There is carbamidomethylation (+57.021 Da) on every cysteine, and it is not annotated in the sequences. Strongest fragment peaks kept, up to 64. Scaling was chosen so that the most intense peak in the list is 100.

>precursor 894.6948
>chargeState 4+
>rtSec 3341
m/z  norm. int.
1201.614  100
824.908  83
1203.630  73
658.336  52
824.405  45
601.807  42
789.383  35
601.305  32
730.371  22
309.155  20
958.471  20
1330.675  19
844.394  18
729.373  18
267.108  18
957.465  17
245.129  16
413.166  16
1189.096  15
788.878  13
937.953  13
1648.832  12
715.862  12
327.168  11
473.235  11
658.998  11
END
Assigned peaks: y6 = 658.336 | y7 = 729.373 | y8 = 844.394 | y11 = 1201.614 | y11(2+) = 601.305 | b2 = 267.108 | b15(2+) = 788.878 | b16(2+) = 824.405 | int(PAED) = 413.166 | int(PFLD) = 473.235 | y11(2+)+i = 601.807 | b16(2+)+i = 824.908
Peptide: EHVDGLDGVLHSIGFAPQTCLGAPFLDAPAEDVK 0.60
Observed mass: 3574.750 Da

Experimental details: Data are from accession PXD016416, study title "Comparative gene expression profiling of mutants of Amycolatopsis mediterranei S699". Sampled organism(s): Amycolatopsis mediterranei S699. Recorded for this sample: material: cells. Peptides were generated by digestion with trypsin. Instrument of acquisition: Q Exactive.